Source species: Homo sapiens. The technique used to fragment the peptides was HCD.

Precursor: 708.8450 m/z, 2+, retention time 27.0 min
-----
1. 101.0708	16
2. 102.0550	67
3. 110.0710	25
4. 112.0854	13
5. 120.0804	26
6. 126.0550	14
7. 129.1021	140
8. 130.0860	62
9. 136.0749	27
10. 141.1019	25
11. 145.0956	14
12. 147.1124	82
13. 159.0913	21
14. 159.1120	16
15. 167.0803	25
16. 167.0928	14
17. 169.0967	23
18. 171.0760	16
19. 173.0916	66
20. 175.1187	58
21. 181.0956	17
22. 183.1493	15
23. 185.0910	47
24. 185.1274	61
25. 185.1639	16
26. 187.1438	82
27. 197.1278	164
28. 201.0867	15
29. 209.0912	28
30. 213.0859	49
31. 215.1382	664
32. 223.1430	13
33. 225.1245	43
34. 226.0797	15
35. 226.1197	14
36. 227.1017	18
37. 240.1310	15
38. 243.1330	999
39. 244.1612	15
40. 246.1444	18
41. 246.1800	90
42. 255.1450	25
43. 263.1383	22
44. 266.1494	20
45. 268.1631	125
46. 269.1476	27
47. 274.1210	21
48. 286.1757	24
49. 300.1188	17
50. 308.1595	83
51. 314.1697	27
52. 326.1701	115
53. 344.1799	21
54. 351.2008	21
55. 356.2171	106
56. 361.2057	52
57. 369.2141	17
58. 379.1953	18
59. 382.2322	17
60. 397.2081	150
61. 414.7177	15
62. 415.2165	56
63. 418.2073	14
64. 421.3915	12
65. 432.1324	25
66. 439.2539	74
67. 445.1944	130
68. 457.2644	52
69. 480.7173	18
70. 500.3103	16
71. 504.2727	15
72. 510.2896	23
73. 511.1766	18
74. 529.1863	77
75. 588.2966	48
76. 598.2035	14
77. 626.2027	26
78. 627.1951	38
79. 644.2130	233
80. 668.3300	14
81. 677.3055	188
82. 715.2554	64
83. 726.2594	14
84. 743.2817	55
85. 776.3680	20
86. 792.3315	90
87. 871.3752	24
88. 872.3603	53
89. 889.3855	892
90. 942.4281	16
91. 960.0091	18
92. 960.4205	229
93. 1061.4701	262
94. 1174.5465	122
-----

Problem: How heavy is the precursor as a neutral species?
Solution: In daltons, 1415.675, from (m/z − 1.00728) × 2.

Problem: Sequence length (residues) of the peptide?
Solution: The peptide has 13 residues.

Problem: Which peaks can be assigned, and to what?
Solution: 102.0550 immonium E | 129.1021 y1-H2O | 130.0860 y1-NH3 | 141.1019 internal AP-CO | 145.0956 internal TA-CO | 147.1124 y1 | 169.0967 internal AP | 173.0916 internal TA | 185.0910 internal PD-CO | 213.0859 internal PD | 215.1382 a2 | 225.1245 b2-H2O | 243.1330 b2 | 246.1800 y2 | 268.1631 internal LTA-H2O | 286.1757 internal LTA | 300.1188 internal PDS | 344.1799 y3-NH3 | 356.2171 b3 | 361.2057 y3 | 415.2165 internal ELTA | 432.1324 internal DSND | 439.2539 b4-H2O | 445.1944 y8++ | 457.2644 b4 | 480.7173 y9++ | 510.2896 b5-H2O | 529.1863 internal PDSND | 644.2130 internal PDSNDD | 677.3055 y6 | 792.3315 y7 | 871.3752 y8-H2O | 872.3603 y8-NH3 | 889.3855 y8 | 960.4205 y9 | 1061.4701 y10 | 1174.5465 y11

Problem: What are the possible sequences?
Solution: IELTAPDSNDDVK
Match probability: 99%

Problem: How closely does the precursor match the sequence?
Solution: Since the calculated m/z is 708.8463, the error works out to -1.8 ppm.

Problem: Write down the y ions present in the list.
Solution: y1, y2, y3, y6, y7, y8, y9, y10 and y11.

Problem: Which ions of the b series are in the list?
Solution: b2, b3 and b4.